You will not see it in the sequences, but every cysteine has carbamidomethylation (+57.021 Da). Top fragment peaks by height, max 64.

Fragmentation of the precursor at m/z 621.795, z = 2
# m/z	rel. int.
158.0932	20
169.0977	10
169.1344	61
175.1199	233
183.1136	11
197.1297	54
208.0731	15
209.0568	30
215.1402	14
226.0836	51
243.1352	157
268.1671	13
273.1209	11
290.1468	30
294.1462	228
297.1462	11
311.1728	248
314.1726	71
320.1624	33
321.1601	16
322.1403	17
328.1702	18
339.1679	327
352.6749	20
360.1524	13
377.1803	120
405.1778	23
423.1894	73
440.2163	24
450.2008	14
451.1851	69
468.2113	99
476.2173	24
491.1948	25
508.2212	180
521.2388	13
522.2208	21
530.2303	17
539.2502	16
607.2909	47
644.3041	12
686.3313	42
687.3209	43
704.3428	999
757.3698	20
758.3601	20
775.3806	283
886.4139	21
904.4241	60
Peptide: (-17.03)-QNLEAPVMSDR (confidence 0.99)
Mods: cyclisation to pyroglutamate on the N-terminus | Neutral mass: 1241.575 Da
Marked peaks: 175.1199 = y1; 290.1468 = y2; 377.1803 = y3; 508.2212 = y4; 607.2909 = y5; 704.3428 = y6; 352.6749 = y6²⁺; 775.3806 = y7; 904.4241 = y8; 226.0836 = b2; 339.1679 = b3; 468.2113 = b4; 539.2502 = b5; 158.0932 = y1-NH3; 273.1209 = y2-NH3; 360.1524 = y3-NH3; 491.1948 = y4-NH3; 686.3313 = y6-H2O; 687.3209 = y6-NH3; 757.3698 = y7-H2O; 758.3601 = y7-NH3; 886.4139 = y8-H2O; 208.0731 = b2-H2O; 209.0568 = b2-NH3; 321.1601 = b3-H2O; 322.1403 = b3-NH3; 450.2008 = b4-H2O; 451.1851 = b4-NH3; 521.2388 = b5-H2O; 522.2208 = b5-NH3; 311.1728 = a3; 440.2163 = a4; 169.0977 = int. AP; 169.1344 = int. PV-CO; 197.1297 = int. PV; 215.1402 = int. LE-CO; 243.1352 = int. LE; 268.1671 = int. APV; 314.1726 = int. LEA; 328.1702 = int. PVM; 530.2303 = int. PVMSD

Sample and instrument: Species sampled: Homo sapiens. Protease: trypsin. Tandem mass spectra were obtained by HCD.